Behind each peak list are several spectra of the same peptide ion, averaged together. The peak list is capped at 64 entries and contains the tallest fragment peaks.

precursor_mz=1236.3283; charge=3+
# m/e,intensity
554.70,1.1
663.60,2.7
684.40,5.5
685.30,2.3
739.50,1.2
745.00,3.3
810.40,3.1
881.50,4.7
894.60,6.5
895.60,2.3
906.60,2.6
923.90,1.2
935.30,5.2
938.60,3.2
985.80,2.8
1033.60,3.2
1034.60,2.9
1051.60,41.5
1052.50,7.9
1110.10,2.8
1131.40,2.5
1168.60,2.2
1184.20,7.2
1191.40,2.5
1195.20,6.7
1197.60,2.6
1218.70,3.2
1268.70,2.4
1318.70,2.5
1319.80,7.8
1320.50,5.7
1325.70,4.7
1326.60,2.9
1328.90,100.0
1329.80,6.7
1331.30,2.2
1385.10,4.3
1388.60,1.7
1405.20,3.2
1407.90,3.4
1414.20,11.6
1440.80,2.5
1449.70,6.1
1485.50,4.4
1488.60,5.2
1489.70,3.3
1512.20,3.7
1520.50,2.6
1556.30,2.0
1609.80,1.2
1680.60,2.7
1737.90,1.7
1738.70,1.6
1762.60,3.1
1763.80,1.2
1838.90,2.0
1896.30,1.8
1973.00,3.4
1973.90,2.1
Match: LQQQVAAAAGIPAVQYGATGPLIYGPGGYPIPAAVNGR
Confidence: 90%
Modified residues: none
Molecular formula: C169H264N46O48
Monoisotopic mass: 3705.9631 Da
Intensity explained: 69%
Cleavages seen: 15 of 37
Protein match: Polyadenylate-binding protein, cytoplasmic and nuclear (pab1, P31209)
Location: 461-498
Protein's organism: Schizosaccharomyces pombe
Peak assignments: 684.40 -> y7 | 894.60 -> y9 | 745.00 -> y15^2 | 906.60 -> y18^2 | 935.30 -> y19^2 | 985.80 -> y20^2 | 1131.40 -> y23^2 | 1195.20 -> y24^2 | 1328.90 -> y27^2 | 1414.20 -> y29^2 | 1520.50 -> y32^2 | 739.50 -> b7 | 810.40 -> b8 | 881.50 -> b9 | 938.60 -> b10 | 1051.60 -> b11 | 1318.70 -> b14 | 1609.80 -> b16 | 1737.90 -> b18 | 1838.90 -> b19 | 1110.10 -> b23^2 | 1319.80 -> y27-H2O^2 | 1033.60 -> b11-H2O | 685.30 -> y7 isotope | 895.60 -> y9 isotope | 1052.50 -> b11 isotope

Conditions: The biological source of the sample is Schizosaccharomyces pombe. Tandem mass spectra were obtained by CID. MS2 resolution: low (0.5 m/z tolerance).